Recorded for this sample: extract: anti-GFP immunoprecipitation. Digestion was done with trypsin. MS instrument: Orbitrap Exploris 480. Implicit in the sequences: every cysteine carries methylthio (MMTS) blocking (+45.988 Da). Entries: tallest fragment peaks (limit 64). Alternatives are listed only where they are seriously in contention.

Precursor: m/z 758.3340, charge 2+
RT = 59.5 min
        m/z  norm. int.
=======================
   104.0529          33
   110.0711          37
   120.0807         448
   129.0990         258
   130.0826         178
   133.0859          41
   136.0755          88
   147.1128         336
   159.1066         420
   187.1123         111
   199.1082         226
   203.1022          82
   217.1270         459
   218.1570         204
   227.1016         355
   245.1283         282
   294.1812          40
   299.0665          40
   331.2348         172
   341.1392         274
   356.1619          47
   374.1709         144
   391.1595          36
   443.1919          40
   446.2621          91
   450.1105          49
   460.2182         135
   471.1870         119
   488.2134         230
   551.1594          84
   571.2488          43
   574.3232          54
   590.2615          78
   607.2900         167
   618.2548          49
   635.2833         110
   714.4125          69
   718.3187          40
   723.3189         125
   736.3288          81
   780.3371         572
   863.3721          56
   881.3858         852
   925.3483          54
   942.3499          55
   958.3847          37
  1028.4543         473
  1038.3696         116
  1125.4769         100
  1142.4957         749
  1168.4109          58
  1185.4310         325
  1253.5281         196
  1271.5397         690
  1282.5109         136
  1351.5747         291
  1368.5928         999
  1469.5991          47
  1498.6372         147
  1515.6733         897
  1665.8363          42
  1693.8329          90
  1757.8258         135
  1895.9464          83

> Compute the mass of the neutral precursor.
A neutral mass of 1514.653 Da follows from (m/z − 1.00728) × 2.

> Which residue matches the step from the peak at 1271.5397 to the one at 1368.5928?
The distance between the peaks is 97.0531, which fits the residue mass of proline (P), 97.0528.

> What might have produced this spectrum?
FPENFTGCQDLAK, near certain

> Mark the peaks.
120.0807 (imm(F)), 147.1128 (y1+), 199.1082 (internal PE-CO), 227.1016 (internal PE), 245.1283 (b2+), 331.2348 (y3+), 356.1619 (b3-H2O+), 374.1709 (b3+), 391.1595 (internal ENF), 446.2621 (y4+), 450.1105 (internal GCQD), 460.2182 (a4+), 471.1870 (b4-NH3+), 488.2134 (b4+), 574.3232 (y5+), 607.2900 (a5+), 618.2548 (b5-NH3+), 635.2833 (b5+), 718.3187 (b6-H2O+), 723.3189 (y6+), 736.3288 (b6+), 780.3371 (y7+), 863.3721 (y8-H2O+), 881.3858 (y8+), 942.3499 (b8+), 1028.4543 (y9+), 1125.4769 (y10-NH3+), 1142.4957 (y10+), 1168.4109 (b10-NH3+), 1185.4310 (b10+), 1253.5281 (y11-H2O+), 1271.5397 (y11+), 1351.5747 (y12-NH3+), 1368.5928 (y12+)

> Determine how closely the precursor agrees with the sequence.
The computed m/z is 758.3340; the error is therefore 0.0 ppm.

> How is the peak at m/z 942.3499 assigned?
The peak at m/z 942.3499 is the ion b8+, which here means the first 8 residues (FPENFTGC), charge 1+.